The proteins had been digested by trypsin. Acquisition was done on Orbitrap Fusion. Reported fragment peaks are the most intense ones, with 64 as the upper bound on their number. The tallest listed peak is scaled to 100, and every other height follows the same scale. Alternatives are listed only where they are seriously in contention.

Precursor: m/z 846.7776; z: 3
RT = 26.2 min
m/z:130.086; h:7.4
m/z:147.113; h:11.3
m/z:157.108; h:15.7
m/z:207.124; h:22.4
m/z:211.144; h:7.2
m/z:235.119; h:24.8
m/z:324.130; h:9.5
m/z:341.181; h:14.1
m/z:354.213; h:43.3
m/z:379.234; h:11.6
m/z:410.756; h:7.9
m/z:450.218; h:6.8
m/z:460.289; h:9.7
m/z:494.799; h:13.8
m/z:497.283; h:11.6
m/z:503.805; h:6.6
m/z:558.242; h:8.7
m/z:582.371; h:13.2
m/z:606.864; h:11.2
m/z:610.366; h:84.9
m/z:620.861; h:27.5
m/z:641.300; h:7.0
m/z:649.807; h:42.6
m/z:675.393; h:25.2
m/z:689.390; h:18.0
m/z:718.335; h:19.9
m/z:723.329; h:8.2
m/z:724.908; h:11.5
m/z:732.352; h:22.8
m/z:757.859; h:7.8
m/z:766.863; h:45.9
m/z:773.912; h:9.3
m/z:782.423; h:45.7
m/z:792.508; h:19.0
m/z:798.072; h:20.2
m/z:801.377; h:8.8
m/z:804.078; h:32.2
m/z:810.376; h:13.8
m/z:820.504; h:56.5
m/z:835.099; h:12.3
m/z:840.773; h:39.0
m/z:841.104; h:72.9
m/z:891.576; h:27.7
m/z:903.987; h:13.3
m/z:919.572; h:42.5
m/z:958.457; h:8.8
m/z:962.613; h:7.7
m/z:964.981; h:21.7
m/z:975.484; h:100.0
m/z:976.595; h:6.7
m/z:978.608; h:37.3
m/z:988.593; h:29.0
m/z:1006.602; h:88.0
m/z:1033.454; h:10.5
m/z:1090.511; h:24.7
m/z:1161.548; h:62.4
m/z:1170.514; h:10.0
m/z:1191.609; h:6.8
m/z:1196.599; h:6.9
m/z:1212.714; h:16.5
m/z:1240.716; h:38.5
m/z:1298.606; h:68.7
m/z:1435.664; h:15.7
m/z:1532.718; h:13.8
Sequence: RPTAAIPIVSPHHADSRPANSSEK, almost certain, 99%
Formula: C108H176N36O35
Calculated monoisotopic mass: 2537.3099 Da
Share of listed intensity explained: 89%
Cleavages seen: 15 of 23
Order taken from the database: P2-A5, S16-R17, P18-N20, S21-E23
Interpreted peaks: 130.09 y_1-NH3, 147.11 y_1, 207.12 int(PH-CO), 211.14 int(IP), 235.12 int(PH), 324.13 int(HAD), 341.18 int(PTAA), 354.21 b_7(2+), 410.76 b_8(2+), 450.22 y_4, 460.29 b_9(2+), 494.80 b_10-H2O(2+), 497.28 b_5, 503.81 b_10(2+), 558.24 int(PHHAD), 582.37 a_6, 610.37 b_6, 620.86 b_12(2+), 641.30 y_12-NH3(2+), 649.81 y_12(2+), 689.39 b_13(2+), 718.34 y_13(2+), 724.91 b_14(2+), 732.35 y_7, 757.86 y_14-H2O(2+), 766.86 y_14(2+), 773.91 b_15-NH3(2+), 782.42 b_15(2+), 792.51 a_8, 801.38 y_15-H2O(2+), 810.38 y_15(2+), 820.50 b_8, 840.77 prec-H2O(3+), 841.10 prec-NH3(3+), 891.58 a_9, 903.99 b_17(2+), 919.57 b_9, 958.46 y_9-NH3, 964.98 y_18(2+), 975.48 y_9, 978.61 a_10, 988.59 b_10-H2O, 1006.60 b_10, 1090.51 y_10, 1161.55 y_11, 1191.61 y_23(2+), 1196.60 b_23(2+), 1212.71 a_12, 1240.72 b_12, 1298.61 y_12, 1435.66 y_13, 1532.72 y_14